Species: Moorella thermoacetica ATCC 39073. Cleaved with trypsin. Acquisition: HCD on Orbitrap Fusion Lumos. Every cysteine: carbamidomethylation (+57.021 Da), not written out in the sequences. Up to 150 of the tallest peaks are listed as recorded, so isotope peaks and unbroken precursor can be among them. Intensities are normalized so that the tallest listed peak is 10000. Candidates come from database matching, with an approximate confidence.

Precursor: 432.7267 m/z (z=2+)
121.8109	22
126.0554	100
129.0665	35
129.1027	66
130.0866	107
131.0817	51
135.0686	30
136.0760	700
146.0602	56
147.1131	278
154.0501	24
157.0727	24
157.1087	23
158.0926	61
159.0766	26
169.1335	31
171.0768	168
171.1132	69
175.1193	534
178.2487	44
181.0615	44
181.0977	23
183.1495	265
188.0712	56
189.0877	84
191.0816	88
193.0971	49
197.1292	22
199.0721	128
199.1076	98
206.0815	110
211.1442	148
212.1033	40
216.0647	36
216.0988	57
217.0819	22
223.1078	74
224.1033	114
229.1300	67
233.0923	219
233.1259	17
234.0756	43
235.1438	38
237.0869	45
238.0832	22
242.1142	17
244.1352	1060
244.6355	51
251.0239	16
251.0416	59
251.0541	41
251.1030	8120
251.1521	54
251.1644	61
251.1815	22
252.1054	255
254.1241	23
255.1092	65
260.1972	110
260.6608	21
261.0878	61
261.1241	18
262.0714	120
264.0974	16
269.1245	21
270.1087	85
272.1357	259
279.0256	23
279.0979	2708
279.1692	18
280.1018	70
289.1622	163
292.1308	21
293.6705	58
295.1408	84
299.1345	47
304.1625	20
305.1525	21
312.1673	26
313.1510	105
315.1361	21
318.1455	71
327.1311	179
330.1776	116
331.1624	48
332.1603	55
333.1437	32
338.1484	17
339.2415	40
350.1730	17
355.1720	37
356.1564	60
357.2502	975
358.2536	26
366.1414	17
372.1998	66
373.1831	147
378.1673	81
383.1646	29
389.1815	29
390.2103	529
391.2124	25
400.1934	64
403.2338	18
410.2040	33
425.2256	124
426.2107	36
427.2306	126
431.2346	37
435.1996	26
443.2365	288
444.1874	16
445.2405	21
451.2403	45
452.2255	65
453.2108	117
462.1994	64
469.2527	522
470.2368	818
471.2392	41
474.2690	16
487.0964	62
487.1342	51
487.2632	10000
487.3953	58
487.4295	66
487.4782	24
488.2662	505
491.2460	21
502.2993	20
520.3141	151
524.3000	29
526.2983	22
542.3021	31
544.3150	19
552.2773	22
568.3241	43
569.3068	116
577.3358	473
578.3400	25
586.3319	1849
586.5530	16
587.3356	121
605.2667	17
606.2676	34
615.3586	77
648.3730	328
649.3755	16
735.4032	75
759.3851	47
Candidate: ESAGYPIK (highly likely, 90%)
Calculated monoisotopic mass: 863.4389 Da; Mass error: -0.0 ppm; Cleavages seen: 7 of 7; Residues whose order the peaks leave open: none
Explained peaks: 147.1131 [y1]; 260.1972 [y2]; 357.2502 [y3]; 520.3141 [y4]; 260.6608 [y4++]; 577.3358 [y5]; 648.3730 [y6]; 735.4032 [y7]; 217.0819 [b2]; 129.1027 [y1-H2O]; 130.0866 [y1-NH3]; 339.2415 [y3-H2O]; 199.0721 [b2-H2O]; 270.1087 [b3-H2O]; 327.1311 [b4-H2O]; 189.0877 [a2]; 136.0760 [Y immonium]; 358.2536 [y3 13C]; 578.3400 [y5 13C]; 649.3755 [y6 13C]
Likely interfering peptide: DYVPTNR, 2+, precursor 432.71. Ions: 175.1193 [y1]; 279.0979 [b2]; 289.1622 [y2]; 378.1673 [b3]; 390.2103 [y3]; 487.2632 [y4]; 586.3319 [y5]